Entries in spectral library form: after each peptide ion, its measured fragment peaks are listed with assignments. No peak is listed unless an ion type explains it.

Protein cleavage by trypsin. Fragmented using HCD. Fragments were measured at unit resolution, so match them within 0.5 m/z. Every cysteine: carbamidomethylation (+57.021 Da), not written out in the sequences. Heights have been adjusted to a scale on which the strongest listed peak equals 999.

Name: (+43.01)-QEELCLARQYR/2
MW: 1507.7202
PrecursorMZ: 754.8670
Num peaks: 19
136.1 759 immonium Y
144.1 411 a1
158.0 278 y1-NH3
172.1 850 b1
175.1 999 y1
284.0 375 b2-NH3
301.1 384 b2
338.2 252 y2
413.1 853 b3-NH3
430.2 339 b3
466.3 278 y3
526.3 284 b4-NH3
540.3 647 y8(2+)
604.9 408 y9(2+)
676.4 808 y5-NH3
789.5 847 y6-NH3
790.6 423 y6-NH3 isotope
1062.6 574 y8-NH3
1063.7 342 y8-NH3 isotope
Assignment confidence: 0.85